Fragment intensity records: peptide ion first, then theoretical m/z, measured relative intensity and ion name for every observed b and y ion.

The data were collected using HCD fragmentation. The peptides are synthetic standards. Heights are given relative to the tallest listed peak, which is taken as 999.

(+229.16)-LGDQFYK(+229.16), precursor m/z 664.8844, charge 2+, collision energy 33
343.25 350 b1
376.28 360 y1
400.28 100 b2
515.30 999 b3
539.34 240 y2
643.36 170 b4
686.41 180 y3
790.43 140 b5
814.47 430 y4
929.49 50 y5
953.49 80 b6
986.51 240 y6

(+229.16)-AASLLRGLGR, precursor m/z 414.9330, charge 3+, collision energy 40
175.12 320 y1
232.14 110 y2
279.68 20 y5²⁺
301.21 200 b1
336.22 20 y6²⁺
345.22 60 y3
372.24 400 b2
392.76 20 y7²⁺
402.25 579 y4
421.28 80 b6²⁺
436.28 40 y8²⁺
449.79 60 b7²⁺
459.28 999 b3
471.80 130 y9²⁺
506.33 10 b8²⁺
534.84 90 b9²⁺
572.36 350 b4
685.44 70 b5

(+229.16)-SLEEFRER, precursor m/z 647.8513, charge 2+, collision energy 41
175.12 999 y1
304.16 100 y2
317.20 410 b1
430.29 280 b2
496.27 390 b6²⁺
559.33 559 b3
607.33 150 y4
688.37 729 b4
835.44 110 b5
991.54 110 b6

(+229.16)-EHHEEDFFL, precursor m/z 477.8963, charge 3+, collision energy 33
132.10 160 y1
279.17 30 y2
317.17 70 b3²⁺
359.21 20 b1
381.69 140 b4²⁺
446.21 130 b5²⁺
496.27 100 b2
503.73 999 b6²⁺
577.26 200 b7²⁺
633.33 50 b3
650.79 10 b8²⁺
762.37 10 b4
1006.44 10 b6
1153.51 10 b7

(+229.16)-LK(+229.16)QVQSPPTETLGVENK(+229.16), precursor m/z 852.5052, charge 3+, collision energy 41
343.25 150 b1
350.76 130 b2²⁺
376.28 420 y1
414.79 599 b3²⁺
464.32 579 b4²⁺
490.32 539 y2
528.35 999 b5²⁺
571.87 689 b6²⁺
619.36 589 y3
700.51 280 b2
707.39 140 y11²⁺
718.43 220 y4
719.45 90 b9²⁺
775.45 809 y5
783.97 70 b10²⁺
828.57 400 b3
834.49 70 b11²⁺
888.54 240 y6
927.64 240 b4
989.58 160 y7
1055.70 330 b5
1118.63 50 y8
1142.73 170 b6
1219.67 40 y9
1316.73 80 y10
1413.78 30 y11

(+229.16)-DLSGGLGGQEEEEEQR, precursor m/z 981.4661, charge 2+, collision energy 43
175.12 330 y1
303.18 460 y2
345.20 999 b1
432.22 130 y3
458.28 230 b2
545.31 190 b3
561.26 150 y4
602.33 130 b4
659.36 360 b5
690.31 120 y5
772.44 190 b6
819.35 110 y6
829.46 130 b7
886.48 120 b8
948.39 50 y7
1014.54 60 b9
1133.47 60 y9
1143.58 40 b10
1190.49 60 y10
1417.62 50 y13
1617.74 50 y15

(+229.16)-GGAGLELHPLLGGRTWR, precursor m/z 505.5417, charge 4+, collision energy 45
175.12 260 y1
287.19 70 b1
344.21 140 b2
361.20 80 y2
366.70 40 y6²⁺
415.25 270 b3
423.24 110 y7²⁺
462.25 80 y3
472.27 999 b4
479.78 140 y8²⁺
482.77 10 b8²⁺
528.31 589 y9²⁺
585.36 569 b5
587.84 20 b10²⁺
596.84 30 y10²⁺
653.38 20 y11²⁺
714.40 809 b6
732.39 40 y6
827.48 100 b7
845.47 50 y7
958.56 20 y8
1055.61 20 y9